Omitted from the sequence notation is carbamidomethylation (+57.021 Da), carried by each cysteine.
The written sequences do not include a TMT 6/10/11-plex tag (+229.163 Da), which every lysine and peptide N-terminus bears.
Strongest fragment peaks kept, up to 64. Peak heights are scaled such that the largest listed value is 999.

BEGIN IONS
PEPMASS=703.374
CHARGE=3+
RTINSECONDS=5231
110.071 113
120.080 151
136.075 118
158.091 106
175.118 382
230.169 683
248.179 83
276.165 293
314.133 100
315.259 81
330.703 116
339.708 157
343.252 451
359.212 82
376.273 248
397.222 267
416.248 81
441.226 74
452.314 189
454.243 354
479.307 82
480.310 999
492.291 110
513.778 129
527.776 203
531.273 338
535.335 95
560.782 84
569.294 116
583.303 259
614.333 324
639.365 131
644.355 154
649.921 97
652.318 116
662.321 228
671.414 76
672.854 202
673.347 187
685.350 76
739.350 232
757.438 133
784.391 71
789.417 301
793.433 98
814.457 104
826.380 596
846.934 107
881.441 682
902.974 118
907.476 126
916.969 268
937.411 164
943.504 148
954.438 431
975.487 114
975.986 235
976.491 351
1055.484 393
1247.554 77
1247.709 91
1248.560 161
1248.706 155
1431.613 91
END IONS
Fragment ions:
* 175.118 = y1 +R
* 276.165 = y2 +T
* 784.391 = y7
* 881.441 = y8 +P
* 441.226 = y8 2+
* 583.303 = y10 2+ +QR
* 789.417 = y14 2+
* 846.934 = y15 2+ +D
* 416.248 = b1 +W
* 531.273 = b2 +D
* 644.355 = b3 +L
* 757.438 = b4 +L
* 814.457 = b5 +G
* 943.504 = b6 +E
* 614.333 = b8 2+ +QR
* 916.969 = b14 2+
* 158.091 = y1-NH3
* 230.169 = whole tag
Possible sequences:
1. WDLLGEQRPPPQGETR (confidence 0.99)
PTMs: only the fixed ones | Formula: C90[13C]4H147N26[15N]O28 | Monoisotopic mass: 2107.1013 Da | Matched intensity: 34% | Protein: IF rod domain-containing protein (NES, A0ABI7WPZ5) | Precursor neutral mass: 2107.100 Da | Residues the ladder does not order: Q7-R8, P10-E14
Further peaks fit a co-eluting peptide: LHPTDNFTQSSCFGLR (3+, m/z 703.68): b2 480.310, y4 492.291, y5 652.318, y6 739.350, b5 793.433, y7 826.380, b6 907.476, y8 954.438, y9 1055.484, y12 1431.613

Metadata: Organism of origin: Felis catus. Sample conditions: material: kidney cortex. The digestion used trypsin. Data acquired on Orbitrap Fusion Lumos.